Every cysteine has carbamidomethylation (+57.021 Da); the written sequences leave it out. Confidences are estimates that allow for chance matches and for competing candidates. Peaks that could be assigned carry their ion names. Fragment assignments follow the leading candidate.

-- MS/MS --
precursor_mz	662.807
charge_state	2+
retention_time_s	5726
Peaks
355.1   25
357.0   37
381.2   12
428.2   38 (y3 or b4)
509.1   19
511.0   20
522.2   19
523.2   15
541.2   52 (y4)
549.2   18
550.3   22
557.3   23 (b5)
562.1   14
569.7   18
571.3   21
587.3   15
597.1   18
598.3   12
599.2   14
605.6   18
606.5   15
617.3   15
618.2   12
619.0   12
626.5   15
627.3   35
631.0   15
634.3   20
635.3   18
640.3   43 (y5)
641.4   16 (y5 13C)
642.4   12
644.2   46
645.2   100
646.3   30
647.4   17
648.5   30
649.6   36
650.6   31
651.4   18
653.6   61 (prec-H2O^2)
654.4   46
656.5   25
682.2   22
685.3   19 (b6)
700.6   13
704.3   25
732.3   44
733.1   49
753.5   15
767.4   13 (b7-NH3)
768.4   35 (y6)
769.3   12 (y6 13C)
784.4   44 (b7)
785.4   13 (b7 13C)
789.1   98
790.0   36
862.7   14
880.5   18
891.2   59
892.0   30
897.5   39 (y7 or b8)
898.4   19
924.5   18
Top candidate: LNEAEQVLDM[Oxidation]F
Confidence in the match: 99%
Runners-up: n/a
PTMs: oxidation on M10 | Matched intensity: 24% | Protein: GMP synthase [glutamine-hydrolyzing] (guaA, P64295) | Residues: 267-277 | Measured neutral mass: 1323.599 Da | Cleavage: one end was not made by the enzyme | Residues whose order the peaks leave open: L1-E5, L8-F11

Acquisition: The sample is from Escherichia coli. The sample: method: C18 nanoLC, Orbitrap Fusion Lumos, positive mode, DDA CID. enzyme=trypsin. The fragmentation method was CID. Low-resolution MS/MS; allow 0.5 m/z on fragment masses.